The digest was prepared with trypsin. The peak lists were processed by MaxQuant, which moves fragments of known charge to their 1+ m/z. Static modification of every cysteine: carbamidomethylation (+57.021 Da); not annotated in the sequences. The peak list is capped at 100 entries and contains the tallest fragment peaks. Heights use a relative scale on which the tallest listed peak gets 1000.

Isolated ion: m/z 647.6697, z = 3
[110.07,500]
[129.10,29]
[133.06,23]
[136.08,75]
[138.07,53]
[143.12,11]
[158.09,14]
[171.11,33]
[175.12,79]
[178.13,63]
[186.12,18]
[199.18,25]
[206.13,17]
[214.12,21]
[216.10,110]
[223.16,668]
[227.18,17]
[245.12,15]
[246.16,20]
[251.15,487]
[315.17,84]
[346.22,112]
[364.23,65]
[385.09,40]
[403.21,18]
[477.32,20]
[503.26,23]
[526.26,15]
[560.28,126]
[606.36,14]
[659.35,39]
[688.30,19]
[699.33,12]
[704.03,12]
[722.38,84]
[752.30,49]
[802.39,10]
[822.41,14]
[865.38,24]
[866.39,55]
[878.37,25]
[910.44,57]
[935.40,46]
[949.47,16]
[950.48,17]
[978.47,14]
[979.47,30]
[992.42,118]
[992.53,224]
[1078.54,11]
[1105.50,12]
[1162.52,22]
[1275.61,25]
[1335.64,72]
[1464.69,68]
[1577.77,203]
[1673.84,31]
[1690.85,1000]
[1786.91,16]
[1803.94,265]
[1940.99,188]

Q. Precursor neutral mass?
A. Neutral mass = 3 × (m/z − 1.00728) = 1939.987 Da.

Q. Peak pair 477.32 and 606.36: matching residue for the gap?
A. Peak-to-peak difference 129.04; matches glutamate (E), residue mass 129.04.

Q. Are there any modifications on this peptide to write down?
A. Nope.

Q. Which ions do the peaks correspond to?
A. y(1) +R = 175.12, y(4) +TYS = 526.26, y(6) +PV = 722.38, y(8) +NR = 992.53, y(11) +NND = 1335.64, y(12) +E = 1464.69, y(13) +L = 1577.77, y(14) +I = 1690.85, y(15) +I = 1803.94, b(2) +HI = 251.15, b(3) +I = 364.23, b(4) +L = 477.32, b(5) +E = 606.36, b(8) +NND = 949.47, y(1)-NH3 = 158.09, y(2)-NH3 = 245.12, y(14)-NH3 = 1673.84, y(15)-NH3 = 1786.91, b(3)-H2O = 346.22, a(2) = 223.16, precursor = 1940.99, int(II-CO) = 199.18, int(II) = 227.18, immonium H = 110.07, immonium Y = 136.08, b(8) isotope = 950.48

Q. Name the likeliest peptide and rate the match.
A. HIILENNDNRPVTYSR (confidence 99%)

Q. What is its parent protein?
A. YTH domain-containing family protein (LOC104224524, A0A1U7W385, Nicotiana sylvestris), residues 450 to 465; it is shared, with other genes numbering 1.

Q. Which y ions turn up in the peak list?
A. y1, y4, y6, y8, y11, y12, y13, y14 and y15.